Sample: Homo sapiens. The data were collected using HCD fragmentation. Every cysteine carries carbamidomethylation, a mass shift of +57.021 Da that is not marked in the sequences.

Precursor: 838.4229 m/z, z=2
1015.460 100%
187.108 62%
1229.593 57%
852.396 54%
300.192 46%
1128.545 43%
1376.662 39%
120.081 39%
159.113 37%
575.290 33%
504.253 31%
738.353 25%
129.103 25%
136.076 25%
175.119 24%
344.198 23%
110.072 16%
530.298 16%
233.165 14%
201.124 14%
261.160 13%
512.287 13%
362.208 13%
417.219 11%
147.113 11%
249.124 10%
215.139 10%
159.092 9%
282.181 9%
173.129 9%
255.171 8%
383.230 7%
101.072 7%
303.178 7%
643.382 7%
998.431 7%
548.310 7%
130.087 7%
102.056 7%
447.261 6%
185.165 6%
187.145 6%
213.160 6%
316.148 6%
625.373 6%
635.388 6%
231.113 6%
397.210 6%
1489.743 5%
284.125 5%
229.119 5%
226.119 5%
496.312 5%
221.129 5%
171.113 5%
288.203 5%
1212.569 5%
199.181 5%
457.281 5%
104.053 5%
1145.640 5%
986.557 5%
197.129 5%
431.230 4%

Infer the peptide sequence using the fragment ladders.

The precursor appears at m/z 838.4229 with charge 2+; its neutral mass is 1674.831 Da.

y ladder from the C-terminus, baseline water + proton = 19.018:
y1 175.119: +156.101 = R
y2 303.178: +128.059 = Q
y3 417.219: +114.041 = N
y4 504.253: +87.034 = S
y5 575.290: +71.037 = A
y6 738.353: +163.063 = Y
y7 852.396: +114.043 = N
y8 1015.460: +163.064 = Y
y9 1128.545: +113.085 = L/I
y10 1229.593: +101.048 = T
y11 1376.662: +147.069 = F
y12 1489.743: +113.081 = L/I
Step from the final y ion to the whole peptide (MH+): 186.10 = a gap that fits W, or S + V (order open)

b ladder, read from the N-terminal end, beginning with a proton (1.007):
b2 187.108: +186.101 = a gap that fits S + V (order open)
b3 300.192: +113.084 = L/I
b4 447.261: +147.069 = F
b5 548.310: +101.049 = T

Partial sequence: <186.101>LFTLYNYASNQR. Each L may be isoleucine.

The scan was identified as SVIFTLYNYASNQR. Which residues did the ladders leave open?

186.101: SV, 186.100 by calculation
Whole peptide: calculated 1674.837 Da, measured 1674.831.

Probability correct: 99%
Fragment ions:
175.119  y1+
303.178  y2+
417.219  y3+
504.253  y4+
575.290  y5+
738.353  y6+
852.396  y7+
1015.460  y8+
1128.545  y9+
1229.593  y10+
1376.662  y11+
1489.743  y12+
187.108  b2+
300.192  b3+
447.261  b4+
548.310  b5+
998.431  y8-NH3+
1212.569  y10-NH3+
282.181  b3-H2O+
530.298  b5-H2O+
643.382  b6-H2O+
159.113  a2+
185.165  internal VI-CO
187.145  internal TL-CO
197.129  internal TL-H2O
213.160  internal VI
215.139  internal TL
221.129  internal FT-CO
231.113  internal FT-H2O
233.165  internal IF-CO
249.124  internal FT
261.160  internal IF
344.198  internal IFT-H2O
362.208  internal IFT
101.072  immonium Q
120.081  immonium F
136.076  immonium Y